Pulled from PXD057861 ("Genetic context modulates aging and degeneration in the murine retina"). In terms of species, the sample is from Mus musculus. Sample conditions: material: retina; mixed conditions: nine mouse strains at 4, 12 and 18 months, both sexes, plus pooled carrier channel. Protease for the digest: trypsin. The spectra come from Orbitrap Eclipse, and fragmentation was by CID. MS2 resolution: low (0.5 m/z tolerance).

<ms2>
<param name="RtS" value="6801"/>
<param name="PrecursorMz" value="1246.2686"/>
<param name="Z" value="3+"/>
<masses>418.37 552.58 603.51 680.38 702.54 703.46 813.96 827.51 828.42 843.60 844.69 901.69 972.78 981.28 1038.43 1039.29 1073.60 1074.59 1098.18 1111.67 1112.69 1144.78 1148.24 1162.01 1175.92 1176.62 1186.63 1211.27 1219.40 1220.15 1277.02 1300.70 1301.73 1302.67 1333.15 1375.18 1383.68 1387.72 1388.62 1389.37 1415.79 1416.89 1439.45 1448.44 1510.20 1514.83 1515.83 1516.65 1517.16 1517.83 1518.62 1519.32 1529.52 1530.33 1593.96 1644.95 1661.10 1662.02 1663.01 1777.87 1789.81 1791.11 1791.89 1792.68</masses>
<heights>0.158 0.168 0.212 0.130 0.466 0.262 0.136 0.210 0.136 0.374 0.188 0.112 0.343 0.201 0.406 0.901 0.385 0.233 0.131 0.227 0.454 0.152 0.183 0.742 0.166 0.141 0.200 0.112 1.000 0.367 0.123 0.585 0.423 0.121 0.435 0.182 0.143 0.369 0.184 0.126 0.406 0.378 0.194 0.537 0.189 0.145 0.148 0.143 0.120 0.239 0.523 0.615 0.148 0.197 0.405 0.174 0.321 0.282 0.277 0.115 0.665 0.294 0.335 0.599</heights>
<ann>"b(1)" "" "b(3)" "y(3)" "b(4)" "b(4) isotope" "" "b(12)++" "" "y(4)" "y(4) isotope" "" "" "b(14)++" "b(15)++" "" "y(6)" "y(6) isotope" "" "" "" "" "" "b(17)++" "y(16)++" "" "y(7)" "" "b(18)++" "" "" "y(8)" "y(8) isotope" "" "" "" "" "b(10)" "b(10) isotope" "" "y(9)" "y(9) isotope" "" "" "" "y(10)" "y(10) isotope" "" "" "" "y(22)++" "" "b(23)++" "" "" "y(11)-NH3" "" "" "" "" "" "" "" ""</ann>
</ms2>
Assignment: (+304.21)-IANVPNTEEDEHFC(+57.02)DFVDNLTEYQTK(+304.21), 99%
Elemental formula: C151[13C]14H248N36[15N]4O56S | Error: -0.5 ppm | Explained intensity: 46% | Protein's organism: Mus musculus | Precursor neutral mass: 3735.784 Da | Order taken from the database: A2-N3, P5-D10, E11-H12, F13-C14, T21-E22, Q24-K26